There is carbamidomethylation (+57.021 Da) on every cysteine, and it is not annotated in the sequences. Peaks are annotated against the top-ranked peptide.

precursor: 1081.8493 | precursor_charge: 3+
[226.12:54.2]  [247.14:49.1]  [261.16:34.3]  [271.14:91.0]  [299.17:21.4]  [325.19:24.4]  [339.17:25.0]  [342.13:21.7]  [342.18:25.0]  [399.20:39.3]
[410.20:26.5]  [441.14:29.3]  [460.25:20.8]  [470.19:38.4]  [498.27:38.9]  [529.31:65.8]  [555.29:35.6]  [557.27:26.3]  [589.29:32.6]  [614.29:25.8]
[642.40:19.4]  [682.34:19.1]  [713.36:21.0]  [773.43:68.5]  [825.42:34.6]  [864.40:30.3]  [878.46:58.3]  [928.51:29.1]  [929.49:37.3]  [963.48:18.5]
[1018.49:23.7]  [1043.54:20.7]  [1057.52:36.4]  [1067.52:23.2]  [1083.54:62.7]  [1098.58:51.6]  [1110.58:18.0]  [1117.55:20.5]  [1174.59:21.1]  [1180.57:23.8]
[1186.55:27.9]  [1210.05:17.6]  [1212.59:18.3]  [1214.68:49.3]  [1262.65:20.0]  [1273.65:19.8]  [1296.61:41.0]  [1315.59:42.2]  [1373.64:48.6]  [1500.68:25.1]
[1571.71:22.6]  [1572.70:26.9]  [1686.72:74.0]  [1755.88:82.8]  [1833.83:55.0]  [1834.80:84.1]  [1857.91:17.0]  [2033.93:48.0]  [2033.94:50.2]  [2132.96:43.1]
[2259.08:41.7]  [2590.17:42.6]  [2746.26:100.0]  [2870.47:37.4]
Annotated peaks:
- 261.16: y2+ +NK
- 460.25: y4+ +AQ
- 589.29: y5+ +E
- 825.42: y7+ +HV
- 1057.52: y9+ +MT
- 1186.55: y10+ +E
- 1315.59: y11+ +E
- 1500.68: y13+ +NA
- 1571.71: y14+ +A
- 1686.72: y15+ +D
- 1833.83: y16+ +F
- 2033.93: y18+ +SI
- 2132.96: y19+ +V
- 2590.17: y23+
- 2746.26: y25+ +GV
- 1373.64: y25++
- 271.14: b3+ +AAQ
- 342.18: b4+ +A
- 399.20: b5+ +G
- 498.27: b6+ +V
- 555.29: b7+ +G
- 1857.91: b19+
- 1572.70: y14+ isotope
Proposed peptide: AAQAGVGVGDWVVSIFDANAEEMTHVEAQNK [near certain, 99%]
Modified residues: none
Elemental formula: C140H215N39O48S
Precursor mass error: -1.3 ppm
Share of listed intensity explained: 40%
Cleavages seen: 20 of 30
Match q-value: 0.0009
Source protein: PDZ and LIM domain protein 7 (pdlim7, Q6P7E4)
Organism: Danio rerio
Neutral mass: 3242.526 Da

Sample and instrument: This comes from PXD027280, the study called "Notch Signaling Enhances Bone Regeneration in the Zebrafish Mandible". Sample: Danio rerio. Sample conditions: material: regenerating mandible tissue. Proteolytic enzyme: trypsin. Acquisition was done on Q Exactive HF. The peak lists were processed by MaxQuant, which moves fragments of known charge to their 1+ m/z.